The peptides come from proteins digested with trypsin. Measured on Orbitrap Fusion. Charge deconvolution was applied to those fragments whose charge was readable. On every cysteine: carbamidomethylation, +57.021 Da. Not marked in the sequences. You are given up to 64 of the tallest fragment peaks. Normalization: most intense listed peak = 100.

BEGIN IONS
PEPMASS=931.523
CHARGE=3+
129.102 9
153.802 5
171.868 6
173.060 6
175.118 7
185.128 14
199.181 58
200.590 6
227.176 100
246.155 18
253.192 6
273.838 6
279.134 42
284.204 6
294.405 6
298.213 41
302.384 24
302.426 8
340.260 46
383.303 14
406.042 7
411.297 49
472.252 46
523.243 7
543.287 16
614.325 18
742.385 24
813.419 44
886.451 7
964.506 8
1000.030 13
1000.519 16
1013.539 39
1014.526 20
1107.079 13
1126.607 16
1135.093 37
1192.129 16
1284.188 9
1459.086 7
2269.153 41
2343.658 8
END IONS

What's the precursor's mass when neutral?
Subtract 1.00728 from the m/z and multiply the result by 3: 2791.547 Da.

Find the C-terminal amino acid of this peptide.
It is arginine (R).

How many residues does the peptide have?
28 residues long.

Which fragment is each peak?
- 175.118: y1 +R
- 246.155: y2 +A
- 472.252: y4 +PE
- 543.287: y5 +A
- 614.325: y6 +A
- 742.385: y7 +Q
- 813.419: y8 +A
- 1013.539: y10 +TV
- 1126.607: y11 +I
- 886.451: y17^2+
- 964.506: y19^2+ +GV
- 1000.030: y20^2+ +A
- 2269.153: y23 +GNV
- 1135.093: y23^2+
- 227.176: b2 +IL
- 340.260: b3 +L
- 411.297: b4 +A
- 199.181: a2
- 383.303: a4
- 185.128: int(LA)
- 298.213: int(LLA)

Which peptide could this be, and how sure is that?
* ILLALGNVAGVSSVEDKITVAQAAPEAR	99%